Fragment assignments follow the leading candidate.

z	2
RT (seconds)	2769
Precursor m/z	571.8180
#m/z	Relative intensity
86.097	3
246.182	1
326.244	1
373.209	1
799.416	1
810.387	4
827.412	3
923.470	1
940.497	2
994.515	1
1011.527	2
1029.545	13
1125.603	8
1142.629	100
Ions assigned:
m/z 86.097: Imm-L/I
m/z 799.416: a(6)
m/z 810.387: b(6)-NH3
m/z 827.412: b(6)
m/z 923.470: b(7)-NH3
m/z 940.497: b(7)
m/z 994.515: b(8)-NH3
m/z 1011.527: b(8)
m/z 1142.629: prec
Peptide: RQREQEIAL (highly likely)
Theoretical neutral mass: 1141.6204 Da
Precursor mass error: +0.9 ppm
Backbone bonds with an ion: 3 of 8
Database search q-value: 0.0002
From protein: GRB10-interacting GYF protein 2 (GIGYF2, Q6Y7W6)
Taxon: Homo sapiens

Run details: The sample analysed here came from Homo sapiens. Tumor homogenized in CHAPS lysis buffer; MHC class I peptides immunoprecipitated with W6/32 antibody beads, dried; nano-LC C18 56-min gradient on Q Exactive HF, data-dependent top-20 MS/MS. Recorded for this sample: material: ovarian tumor tissue; clinical group: high-grade serous ovarian carcinoma; extract: MHC class I immunoprecipitated peptides (W6/32). No protease digestion was performed before the peptides were measured. For these measurements the instrument was Q Exactive HF.